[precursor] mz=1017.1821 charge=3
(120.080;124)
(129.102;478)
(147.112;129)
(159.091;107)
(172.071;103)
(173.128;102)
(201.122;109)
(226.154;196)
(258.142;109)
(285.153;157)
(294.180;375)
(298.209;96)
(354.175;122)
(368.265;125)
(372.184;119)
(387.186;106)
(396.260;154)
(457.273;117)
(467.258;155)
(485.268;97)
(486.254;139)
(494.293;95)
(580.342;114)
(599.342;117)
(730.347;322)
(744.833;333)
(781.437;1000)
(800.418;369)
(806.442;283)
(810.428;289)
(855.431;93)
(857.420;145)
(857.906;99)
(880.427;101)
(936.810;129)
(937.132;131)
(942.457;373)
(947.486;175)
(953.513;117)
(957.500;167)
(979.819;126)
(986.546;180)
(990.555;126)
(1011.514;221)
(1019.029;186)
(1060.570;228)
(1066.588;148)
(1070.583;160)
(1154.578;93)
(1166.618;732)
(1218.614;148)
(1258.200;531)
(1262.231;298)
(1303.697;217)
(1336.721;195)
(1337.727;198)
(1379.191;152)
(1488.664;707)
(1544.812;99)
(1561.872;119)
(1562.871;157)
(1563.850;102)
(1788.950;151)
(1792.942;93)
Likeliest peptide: IEDEKKDEEKEDPKGIPEFWLTVFK (prob. 90%)
Modified residues: none | Mass error: -2.9 ppm | Share of listed intensity explained: 41% | Organism: Homo sapiens | Order taken from the database: I1-D12, P13-K14, G15-I16, P17-L21, T22-V23
Labelled peaks: 120.080: immonium F, 129.102: y1-H2O, 147.112: y1, 159.091: immonium W, 294.180: y2, 387.186: int EEK, 396.260: int PKGI, 494.293: y4, 744.833: b12^2, 781.437: y13^2, 942.457: b16^2, 1166.618: y9, 1336.721: y11, 1337.727: y11 13C, 1488.664: b12, 1561.872: y13, 1562.871: y13 13C

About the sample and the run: Source species: Homo sapiens. Conditions of this sample: extract: whole proteome; method: triplex SILAC (light/medium/heavy), basic reversed-phase fractionation, Q Exactive; silac mix: light lenalidomide 1 uM, medium lenalidomide 10 uM, heavy DMSO; fraction: 21. Peptides were generated by digestion with trypsin. Ion dissociation was performed by HCD.